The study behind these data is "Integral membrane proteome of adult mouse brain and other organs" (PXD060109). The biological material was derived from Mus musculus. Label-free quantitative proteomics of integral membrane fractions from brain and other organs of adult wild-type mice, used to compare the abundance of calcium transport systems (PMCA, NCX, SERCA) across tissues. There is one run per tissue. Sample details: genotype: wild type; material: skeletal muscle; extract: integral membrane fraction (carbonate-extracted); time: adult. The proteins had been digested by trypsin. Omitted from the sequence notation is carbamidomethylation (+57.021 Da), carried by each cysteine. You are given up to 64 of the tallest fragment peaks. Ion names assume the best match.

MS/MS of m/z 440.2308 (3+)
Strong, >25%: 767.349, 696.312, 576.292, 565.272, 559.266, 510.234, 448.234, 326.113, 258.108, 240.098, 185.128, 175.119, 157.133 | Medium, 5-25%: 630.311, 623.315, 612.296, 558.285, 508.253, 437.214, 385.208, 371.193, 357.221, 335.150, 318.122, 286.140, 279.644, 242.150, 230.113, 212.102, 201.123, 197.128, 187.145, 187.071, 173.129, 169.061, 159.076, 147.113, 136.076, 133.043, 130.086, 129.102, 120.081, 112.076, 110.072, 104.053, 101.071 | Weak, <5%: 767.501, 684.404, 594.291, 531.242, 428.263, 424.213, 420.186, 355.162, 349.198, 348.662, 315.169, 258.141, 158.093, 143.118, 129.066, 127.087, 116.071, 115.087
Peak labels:
* 175.119 = y1
* 335.150 = y2
* 448.234 = y3
* 576.292 = y4
* 286.140 = b2
* 385.208 = b3
* 630.311 = b6
* 158.093 = y1-NH3
* 318.122 = y2-NH3
* 558.285 = y4-H2O
* 559.266 = y4-NH3
* 612.296 = b6-H2O
* 129.102 = a1
* 101.071 = Q immonium
* 133.043 = C(cam) immonium
Sequence: K[+27.9949]EVTGSIQLCR (low); alternatively [+27.9949]-KEVTGSIQLCR (very low)